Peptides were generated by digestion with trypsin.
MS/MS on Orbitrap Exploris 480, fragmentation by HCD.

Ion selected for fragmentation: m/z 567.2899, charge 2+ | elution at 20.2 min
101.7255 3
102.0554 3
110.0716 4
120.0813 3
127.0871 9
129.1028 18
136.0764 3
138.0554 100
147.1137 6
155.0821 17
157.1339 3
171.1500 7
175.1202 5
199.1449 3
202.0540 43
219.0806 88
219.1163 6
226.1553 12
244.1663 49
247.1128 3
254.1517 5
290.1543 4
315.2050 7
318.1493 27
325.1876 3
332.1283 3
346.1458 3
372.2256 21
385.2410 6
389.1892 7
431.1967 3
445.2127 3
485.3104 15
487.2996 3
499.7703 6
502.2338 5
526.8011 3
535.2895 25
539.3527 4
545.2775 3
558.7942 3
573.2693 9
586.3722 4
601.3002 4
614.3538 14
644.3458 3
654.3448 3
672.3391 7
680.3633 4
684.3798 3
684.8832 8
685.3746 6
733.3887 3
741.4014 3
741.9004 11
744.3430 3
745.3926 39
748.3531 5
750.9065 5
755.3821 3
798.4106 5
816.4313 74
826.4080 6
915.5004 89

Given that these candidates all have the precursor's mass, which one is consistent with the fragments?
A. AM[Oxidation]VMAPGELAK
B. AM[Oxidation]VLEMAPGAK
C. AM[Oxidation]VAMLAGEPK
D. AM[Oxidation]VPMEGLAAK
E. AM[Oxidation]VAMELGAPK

Answer: E
Series b and y, matched ions: 7 for A, 6 for B, 9 for C, 5 for D and 12 for E.

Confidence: 0.99
Identified fragments: 147.1137 is y1, 244.1663 is y2, 315.2050 is y3, 372.2256 is y4, 485.3104 is y5, 614.3538 is y6, 745.3926 is y7, 816.4313 is y8, 915.5004 is y9, 219.0806 is b2, 318.1493 is b3, 389.1892 is b4, 129.1028 is y1-H2O, 226.1553 is y2-H2O, 155.0821 is b2-CH4SO, 254.1517 is b3-CH4SO, 325.1876 is b4-CH4SO, 744.3430 is b7-H2O, 755.3821 is b8-CH4SO, 290.1543 is a3, 535.2895 is p-CH4SO^2, 219.1163 is int(M[Oxidation]V-CO), 247.1128 is int(M[Oxidation]V), 332.1283 is int(AME), 431.1967 is int(VAME), 445.2127 is int(AMEL), 102.0554 is imm E